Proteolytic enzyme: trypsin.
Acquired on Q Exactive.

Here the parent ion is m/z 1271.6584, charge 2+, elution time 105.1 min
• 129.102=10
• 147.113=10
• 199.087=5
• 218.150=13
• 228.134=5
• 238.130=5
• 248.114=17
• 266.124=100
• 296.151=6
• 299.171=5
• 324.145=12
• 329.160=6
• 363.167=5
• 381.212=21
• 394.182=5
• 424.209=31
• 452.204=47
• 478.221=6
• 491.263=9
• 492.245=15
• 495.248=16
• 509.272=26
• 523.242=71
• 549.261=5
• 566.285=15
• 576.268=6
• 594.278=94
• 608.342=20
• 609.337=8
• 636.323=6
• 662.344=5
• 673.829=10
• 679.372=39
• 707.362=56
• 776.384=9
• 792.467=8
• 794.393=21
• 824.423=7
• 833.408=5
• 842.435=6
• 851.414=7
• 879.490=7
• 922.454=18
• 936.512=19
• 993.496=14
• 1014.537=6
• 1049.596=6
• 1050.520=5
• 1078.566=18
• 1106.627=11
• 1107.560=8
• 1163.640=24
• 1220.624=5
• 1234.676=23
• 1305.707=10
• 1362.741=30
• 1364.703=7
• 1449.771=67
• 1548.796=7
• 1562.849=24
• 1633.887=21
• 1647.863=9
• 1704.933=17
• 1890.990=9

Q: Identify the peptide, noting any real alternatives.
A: NLMAGHWVAISGAAGGLGSLAVQYAK, probability 0.90

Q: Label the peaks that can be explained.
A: int. AGH 266.124; y(16) 1449.771; int. AGHW 452.204; y(6) 679.372; y(15) 1362.741; y(4) 509.272; y(17) 1562.849; y(12) 1163.640; y(13) 1234.676; y(18) 1633.887; y(3) 381.212; y(5) 608.342; y(9) 936.512; y(4)-NH3 492.245; y(2) 218.150; y(11) 1106.627; y(14) 1305.707; y(1)-H2O 129.102; y(1) 147.113; y(4)-H2O 491.263; y(13)-NH3++ 609.337; y(7) 792.467; y(8) 879.490; y(10) 1049.596; b(2) 228.134; int. AVQ 299.171; y(6)-NH3 662.344; int. QYA 363.167